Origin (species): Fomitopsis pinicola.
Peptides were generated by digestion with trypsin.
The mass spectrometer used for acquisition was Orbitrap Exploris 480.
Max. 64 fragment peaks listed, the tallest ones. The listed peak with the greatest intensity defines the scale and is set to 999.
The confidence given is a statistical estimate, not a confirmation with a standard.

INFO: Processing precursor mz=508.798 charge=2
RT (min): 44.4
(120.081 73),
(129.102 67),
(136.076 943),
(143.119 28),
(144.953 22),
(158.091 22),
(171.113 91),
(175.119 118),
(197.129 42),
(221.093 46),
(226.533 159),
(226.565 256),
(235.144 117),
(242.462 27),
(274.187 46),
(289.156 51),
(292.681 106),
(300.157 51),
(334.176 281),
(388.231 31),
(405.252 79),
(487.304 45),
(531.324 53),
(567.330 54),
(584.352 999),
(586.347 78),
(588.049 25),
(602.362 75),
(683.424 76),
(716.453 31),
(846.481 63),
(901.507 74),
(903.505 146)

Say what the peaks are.
ion	m/z
y1	175.119
y3	388.231
y4	487.304
y5	584.352
y5++	292.681
y6	683.424
y7	846.481
y8	903.505
b2	171.113
b3	334.176
y1-NH3	158.091
y5-NH3	567.330
a2	143.119
int. VP	197.129
int. GY	221.093
immonium Y	136.076

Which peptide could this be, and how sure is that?
LGYVPVVNR
Probability: 0.99
Probably mixed in: IGEIATVVGR, 2+, precursor 507.80. Ions: b3 300.157, y5 531.324, y6 602.362, y9 901.507